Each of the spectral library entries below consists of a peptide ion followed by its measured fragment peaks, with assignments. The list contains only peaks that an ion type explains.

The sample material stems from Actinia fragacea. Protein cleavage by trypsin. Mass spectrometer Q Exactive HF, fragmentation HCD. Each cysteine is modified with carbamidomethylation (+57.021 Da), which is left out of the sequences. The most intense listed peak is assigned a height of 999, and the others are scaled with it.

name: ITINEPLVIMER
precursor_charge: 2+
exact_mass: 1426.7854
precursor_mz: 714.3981
peaks:
  102.0548: 40  # immonium E
  104.0527: 81  # immonium M
  175.1183: 100  # y1
  187.1433: 350  # a2
  197.1274: 266  # b2-H2O
  215.1380: 344  # b2
  304.1593: 44  # y2
  310.2112: 166  # b3-H2O
  329.1804: 73  # internal-TIN
  357.1745: 106  # internal-INE
  429.2468: 87  # y7++
  435.1999: 99  # y3
  442.2656: 43  # b4
  458.2213: 74  # internal-TINE
  548.2823: 144  # y4
  571.3064: 53  # b5
  647.3496: 83  # y5
  760.4351: 38  # y6
  857.4866: 999  # y7
  986.5322: 207  # y8
  1083.5369: 45  # y9-NH3
  1100.5712: 436  # y9
  1213.6531: 203  # y10
P(correct): 99%

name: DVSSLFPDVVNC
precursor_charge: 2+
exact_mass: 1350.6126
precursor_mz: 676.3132
peaks:
  120.0806: 268  # immonium F
  133.0424: 246  # immonium C(cam)
  179.0477: 916  # y1
  185.0910: 72  # internal-PD-CO
  187.1069: 968  # a2
  201.1224: 133  # internal-SL
  213.0858: 381  # internal-PD
  214.1180: 70  # internal-VN
  215.1017: 791  # b2
  270.1439: 261  # internal-SSL-H2O
  275.0795: 94  # y2-H2O
  276.0638: 471  # y2-NH3
  284.1223: 97  # b3-H2O
  288.1538: 144  # internal-SSL
  293.0901: 999  # y2
  302.1332: 110  # b3
  312.1537: 862  # internal-PDV
  360.1537: 121  # internal-FPD
  361.1712: 104  # a4
  371.1540: 592  # b4-H2O
  375.1307: 112  # y3-NH3
  389.1645: 65  # b4
  392.1579: 225  # y3
  411.2219: 413  # internal-PDVV
  435.2216: 84  # internal-SSLF
  459.2196: 206  # internal-FPDV
  474.2530: 64  # a5
  484.2379: 362  # b5-H2O
  502.2474: 176  # b5
  525.2629: 156  # internal-PDVVN
  631.3024: 155  # b6-H2O
  649.3159: 75  # b6
  685.2951: 68  # y6-H2O
  686.2792: 65  # y6-NH3
  703.3046: 594  # y6
  746.3666: 63  # b7
  850.3661: 130  # y7
P(correct): 99%

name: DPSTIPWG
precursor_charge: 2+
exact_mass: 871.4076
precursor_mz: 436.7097
peaks:
  159.0908: 999  # immonium W
  185.0911: 285  # a2
  195.0758: 23  # b2-H2O
  213.0857: 158  # b2
  262.1169: 153  # y2
  268.1275: 168  # internal-PST-H2O
  282.1062: 102  # b3-H2O
  286.1378: 90  # internal-PST
  300.1169: 62  # b3
  359.1692: 205  # y3
  373.1680: 17  # a4
  383.1535: 502  # b4-H2O
  399.2208: 68  # internal-PSTI
  401.1636: 130  # b4
  486.2529: 94  # a5
  496.2368: 308  # b5-H2O
  496.2751: 16  # internal-PSTIP
  514.2472: 135  # b5
  593.2890: 61  # b6-H2O
  611.2990: 46  # b6
P(correct): 95%

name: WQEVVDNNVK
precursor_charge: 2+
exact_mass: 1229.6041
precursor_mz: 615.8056
peaks:
  101.0708: 70  # immonium Q
  102.0549: 94  # immonium E
  129.1018: 449  # y1-H2O
  130.0858: 122  # y1-NH3
  147.1121: 278  # y1
  159.0910: 999  # immonium W
  246.1806: 59  # y2
  287.1493: 52  # a2
  298.1174: 401  # b2-NH3
  315.1439: 231  # b2
  343.1961: 49  # y3-NH3
  344.1188: 55  # internal-DNN
  357.1750: 140  # internal-QEV
  360.2231: 82  # y3
  427.1594: 87  # b3-NH3
  443.1868: 96  # internal-VDNN
  444.1859: 123  # b3
  474.2645: 203  # y4
  513.7612: 116  # y9-H2O++
  589.2905: 277  # y5
  688.3584: 369  # y6
  787.4260: 260  # y7
  898.4591: 100  # y8-H2O
  899.4442: 49  # y8-NH3
  916.4680: 471  # y8
  1027.5010: 376  # y9-NH3
  1044.5294: 113  # y9
P(correct): 99%